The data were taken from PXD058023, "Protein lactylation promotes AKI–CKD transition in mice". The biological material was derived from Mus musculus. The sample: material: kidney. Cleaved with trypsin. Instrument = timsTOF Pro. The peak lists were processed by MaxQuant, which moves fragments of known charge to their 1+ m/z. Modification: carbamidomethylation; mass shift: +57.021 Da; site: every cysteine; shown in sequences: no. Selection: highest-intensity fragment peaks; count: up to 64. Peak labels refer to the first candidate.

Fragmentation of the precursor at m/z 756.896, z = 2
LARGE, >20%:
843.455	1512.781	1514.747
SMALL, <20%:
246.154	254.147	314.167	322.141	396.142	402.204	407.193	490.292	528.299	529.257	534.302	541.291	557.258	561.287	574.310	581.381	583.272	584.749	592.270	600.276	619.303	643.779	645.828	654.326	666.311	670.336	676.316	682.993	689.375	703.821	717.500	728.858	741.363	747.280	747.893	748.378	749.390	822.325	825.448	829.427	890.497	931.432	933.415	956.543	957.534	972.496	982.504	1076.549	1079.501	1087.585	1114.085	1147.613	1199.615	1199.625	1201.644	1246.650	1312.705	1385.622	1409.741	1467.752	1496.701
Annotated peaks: y3 +EKK[hydroxyisobutyryl] (490.292), y5 +AQ (689.375), y7 +PG (843.455), y8 +L (956.543), y10 +DQ (1199.625), y11 +L (1312.705), b3 +AEL (314.167), b5 +DQ (557.258), b6 +L (670.336), y7-H2O (825.448), b7-H2O (749.390), a5 (529.257), parent-H2O 2+ (747.893), parent-NH3 2+ (748.378), parent (1512.781)
Proposed peptide: AELDQLPGAQEKK[hydroxyisobutyryl]
Posterior probability: 60%
Close rivals: AELDQLPGAQEK[hydroxyisobutyryl]K (confidence 25%)
From protein: Broad substrate specificity ATP-binding cassette transporter ABCG2 (Abcg2, Q7TMS5) | Location: 347-359 | Taxon: Mus musculus